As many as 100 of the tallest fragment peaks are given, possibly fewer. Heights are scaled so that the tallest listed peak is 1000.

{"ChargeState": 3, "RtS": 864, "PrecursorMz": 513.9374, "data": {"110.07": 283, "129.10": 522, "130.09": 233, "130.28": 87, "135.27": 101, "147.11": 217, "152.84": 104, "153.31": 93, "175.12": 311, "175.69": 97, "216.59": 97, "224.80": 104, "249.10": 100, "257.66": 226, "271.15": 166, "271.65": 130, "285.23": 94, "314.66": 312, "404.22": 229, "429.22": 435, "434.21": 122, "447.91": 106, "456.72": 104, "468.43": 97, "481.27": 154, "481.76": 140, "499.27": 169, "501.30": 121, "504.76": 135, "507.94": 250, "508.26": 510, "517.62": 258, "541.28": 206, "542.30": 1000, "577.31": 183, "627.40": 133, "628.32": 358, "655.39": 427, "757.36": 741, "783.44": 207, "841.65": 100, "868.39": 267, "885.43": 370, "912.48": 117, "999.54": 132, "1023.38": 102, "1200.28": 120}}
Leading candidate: RSQGIIQESHTQR
How sure: confident, 99%
Other candidates: n/a
Mods: none
Monoisotopic mass: 1538.7914 Da
Precursor mass error: -0.6 ppm
Intensity explained: 62%
Bond coverage: 8 of 12
Source protein: Nesprin-1 (Syne1, Q6ZWR6)
Position in protein: 5079-5091
Stretches of unproven order: R1-G4, T11-Q12
Fragment assignments:
  542.30 b(5)+
  757.36 y(6)+
  508.26 prec-NH3+++
  429.22 b(4)+
  655.39 b(6)+
  885.43 y(7)+
  628.32 y(5)+
  314.66 y(5)++
  175.12 y(1)+
  110.07 H immonium
  868.39 y(7)-NH3+
  507.94 prec-H2O+++
  404.22 y(3)+
  783.44 b(7)+
  541.28 y(4)+
  271.15 y(4)++
  627.40 a(6)+
  271.65 b(5)++
  434.21 y(7)-H2O++
  912.48 b(8)+

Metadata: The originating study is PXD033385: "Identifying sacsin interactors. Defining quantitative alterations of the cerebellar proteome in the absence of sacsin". Species in the dataset: Homo sapiens and Mus musculus. The sample: strain: C57BL/6; material: cerebellum; genotype: wild type; extract: whole tissue lysate (8 M urea); method: Orbitrap Exploris 480. Protease: trypsin. The spectra were recorded with HCD fragmentation.